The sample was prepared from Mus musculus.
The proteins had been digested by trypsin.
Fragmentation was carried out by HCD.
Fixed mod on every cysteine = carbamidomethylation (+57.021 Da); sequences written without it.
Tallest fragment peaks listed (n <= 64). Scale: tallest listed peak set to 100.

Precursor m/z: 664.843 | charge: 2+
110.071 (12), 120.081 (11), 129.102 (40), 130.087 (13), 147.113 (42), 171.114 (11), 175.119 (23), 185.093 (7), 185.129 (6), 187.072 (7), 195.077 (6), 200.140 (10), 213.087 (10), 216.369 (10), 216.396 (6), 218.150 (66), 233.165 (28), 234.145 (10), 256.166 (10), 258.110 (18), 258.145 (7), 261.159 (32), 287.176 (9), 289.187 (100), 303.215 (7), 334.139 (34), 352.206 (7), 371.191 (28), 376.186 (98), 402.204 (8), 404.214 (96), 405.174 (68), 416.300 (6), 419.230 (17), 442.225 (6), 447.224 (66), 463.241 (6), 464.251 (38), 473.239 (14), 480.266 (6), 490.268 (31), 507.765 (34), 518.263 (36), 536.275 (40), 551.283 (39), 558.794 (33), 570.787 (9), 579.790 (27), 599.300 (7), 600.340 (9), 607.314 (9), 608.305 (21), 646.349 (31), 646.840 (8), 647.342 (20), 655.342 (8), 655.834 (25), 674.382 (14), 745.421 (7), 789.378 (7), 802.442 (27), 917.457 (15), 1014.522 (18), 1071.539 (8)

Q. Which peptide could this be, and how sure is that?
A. LGSGPDGAEEIKR
P(correct): 99%

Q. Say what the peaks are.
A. y1+ 175.119, y2+ 303.215, y3+ 416.300, y5+ 674.382, y6+ 745.421, y7+ 802.442, y8+ 917.457, y9+ 1014.522, y9++ 507.765, y10+ 1071.539, y10++ 536.275, y11++ 579.790, y12++ 608.305, b2+ 171.114, b3+ 258.145, y11-H2O++ 570.787, y12-H2O++ 599.300, prec-H2O++ 655.834, internal-GAE 258.110

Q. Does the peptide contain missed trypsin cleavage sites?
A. The sequence shows 1: after K12.

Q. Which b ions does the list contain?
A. b2 and b3.